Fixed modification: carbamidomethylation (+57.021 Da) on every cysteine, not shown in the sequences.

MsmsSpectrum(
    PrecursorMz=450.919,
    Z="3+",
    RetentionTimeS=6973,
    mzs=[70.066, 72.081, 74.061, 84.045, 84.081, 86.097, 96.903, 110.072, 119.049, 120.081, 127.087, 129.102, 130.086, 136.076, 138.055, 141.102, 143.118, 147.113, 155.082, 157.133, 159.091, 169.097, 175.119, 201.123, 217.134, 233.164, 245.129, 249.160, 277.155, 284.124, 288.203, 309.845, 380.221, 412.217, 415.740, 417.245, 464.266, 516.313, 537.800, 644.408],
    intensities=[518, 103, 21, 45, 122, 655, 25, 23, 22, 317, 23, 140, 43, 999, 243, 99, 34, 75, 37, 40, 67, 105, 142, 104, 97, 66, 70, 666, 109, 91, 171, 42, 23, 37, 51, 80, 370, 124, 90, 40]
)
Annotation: y1 175.119, y2 288.203, y3 417.245, y4 516.313, y5 644.408, y6++ 380.221, y7++ 415.740, y8++ 464.266, y8+++ 309.845, y9++ 537.800, b2 277.155, a2 249.160, internal PA-CO 141.102, internal PA 169.097, internal FP-CO 217.134, internal FP 245.129, internal PAD 284.124, internal PADK 412.217, imm P 70.066, imm V 72.081, imm E-H2O 84.045, imm K-NH3 84.081, imm L/I 86.097, imm F 120.081, imm Y 136.076
ID: YIFPADKVELR
Conf.: 0.99
Close rivals: -
PTMs: none
Molecular formula: C64H99N15O17
Explained intensity: 84%
Residues the ladder does not order: Y1-I2

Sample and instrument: Sample details: organism: cyanobacterial consortium (Candidatus Phormidium alkaliphilum with heterotrophic bacteria); material: cell pellet; treatment: 13C-bicarbonate (2% 13C); setting: stirred photobioreactor, 16:8 h light:dark. Enzyme used for proteolysis: trypsin. Instrument: Q Exactive (fragmentation by HCD).